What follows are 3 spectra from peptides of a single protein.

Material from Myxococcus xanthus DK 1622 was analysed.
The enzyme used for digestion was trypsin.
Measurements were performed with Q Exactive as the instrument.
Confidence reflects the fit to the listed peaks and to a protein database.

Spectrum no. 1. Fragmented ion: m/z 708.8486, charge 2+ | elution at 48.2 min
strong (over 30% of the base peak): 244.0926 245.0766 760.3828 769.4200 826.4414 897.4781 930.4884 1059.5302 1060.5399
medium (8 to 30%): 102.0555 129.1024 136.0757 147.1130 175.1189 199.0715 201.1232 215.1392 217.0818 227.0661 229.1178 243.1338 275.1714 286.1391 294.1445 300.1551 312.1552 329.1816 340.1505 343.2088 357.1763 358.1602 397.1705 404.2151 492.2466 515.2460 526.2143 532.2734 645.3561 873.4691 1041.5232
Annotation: 147.1130 y1 +K | 275.1714 y3 +GA | 404.2151 y4 +E | 532.2734 y5 +Q | 645.3561 y6 +I | 760.3828 y7 +D | 873.4691 y8 +L | 930.4884 y9 +G | 1059.5302 y10 +E | 245.0766 b2 +ED | 358.1602 b3 +L | 129.1024 y1-H2O | 201.1232 y2-NH3 | 515.2460 y5-NH3 | 1041.5232 y10-H2O | 227.0661 b2-H2O | 340.1505 b3-H2O | 526.2143 b5-H2O | 102.0555 a1 | 217.0818 a2 | 215.1392 internal LE-CO | 229.1178 internal DL | 243.1338 internal LE | 286.1391 internal GLD | 300.1551 internal LEG | 357.1763 internal DIQ
Putative IDs:
* EDLEGLDIQEGAK (0.99)

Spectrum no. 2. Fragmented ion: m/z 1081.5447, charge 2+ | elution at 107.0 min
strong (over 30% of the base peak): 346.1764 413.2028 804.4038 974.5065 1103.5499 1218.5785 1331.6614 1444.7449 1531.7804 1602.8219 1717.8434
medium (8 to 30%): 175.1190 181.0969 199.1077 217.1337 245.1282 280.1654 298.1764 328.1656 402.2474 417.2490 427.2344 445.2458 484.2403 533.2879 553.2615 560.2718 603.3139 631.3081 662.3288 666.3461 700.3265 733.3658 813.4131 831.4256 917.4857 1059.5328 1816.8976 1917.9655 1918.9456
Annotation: 175.1190 y1 +R | 402.2474 y4 +GAV | 533.2879 y5 +M | 662.3288 y6 +E | 733.3658 y7 +A | 804.4038 y8 +A | 917.4857 y9 +L | 974.5065 y10 +G | 1103.5499 y11 +E | 1218.5785 y12 +D | 1331.6614 y13 +I | 1444.7449 y14 +L | 1531.7804 y15 +S | 1602.8219 y16 +A | 1717.8434 y17 +D | 1816.8976 y18 +V | 1917.9655 y19 +T | 245.1282 b2 +FP | 346.1764 b3 +T | 445.2458 b4 +V | 560.2718 b5 +D | 631.3081 b6 +A | 831.4256 b8 +SL | 1059.5328 b10 +ID | 328.1656 b3-H2O | 427.2344 b4-H2O | 700.3265 b7-H2O | 813.4131 b8-H2O | 217.1337 a2 | 417.2490 a4 | 603.3139 a6 | 181.0969 internal PT-H2O | 199.1077 internal PT | 280.1654 internal PTV-H2O | 298.1764 internal PTV | 413.2028 internal PTVD | 484.2403 internal PTVDA
Putative IDs:
* FPTVDASLIDEGLAAEMGAVR (0.99)

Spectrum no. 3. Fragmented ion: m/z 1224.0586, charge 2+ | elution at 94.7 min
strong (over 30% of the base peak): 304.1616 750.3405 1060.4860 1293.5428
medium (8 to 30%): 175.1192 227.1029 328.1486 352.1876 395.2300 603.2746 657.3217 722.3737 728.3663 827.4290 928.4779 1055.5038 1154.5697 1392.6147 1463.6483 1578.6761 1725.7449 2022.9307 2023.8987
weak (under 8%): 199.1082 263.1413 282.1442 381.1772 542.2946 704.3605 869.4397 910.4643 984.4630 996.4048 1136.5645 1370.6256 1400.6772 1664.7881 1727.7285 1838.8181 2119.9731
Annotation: 175.1192 y1 +R | 304.1616 y2 +E | 603.2746 y5 +PSD | 750.3405 y6 +F | 996.4048 y8 +MD | 1293.5428 y11 +PAE | 1392.6147 y12 +V | 1463.6483 y13 +A | 1578.6761 y14 +D | 1725.7449 y15 +F | 1838.8181 y16 +L | 2022.9307 y18 +PS | 2119.9731 y19 +P | 1060.4860 y19²⁺ | 227.1029 b2 +PE | 328.1486 b3 +T | 722.3737 b7 | 869.4397 b8 +F | 984.4630 b9 +D | 1055.5038 b10 +A | 1154.5697 b11 +V | 704.3605 b7-H2O | 1136.5645 b11-H2O | 199.1082 a2 | 282.1442 internal PPS | 395.2300 internal PPSL | 542.2946 internal PPSLF | 657.3217 internal PPSLFD
Putative IDs:
* PETPPSLFDAVPAEMDFPSDER (0.99)

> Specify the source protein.
Isoleucine--tRNA ligase (ileS, Q1CZ22).

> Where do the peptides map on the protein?
PETPPSLFDAVPAEMDFPSDER (2-23), EDLEGLDIQEGAK (705-717), FPTVDASLIDEGLAAEMGAVR (985-1005).

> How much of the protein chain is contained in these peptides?
4% (56 of 1247 residues).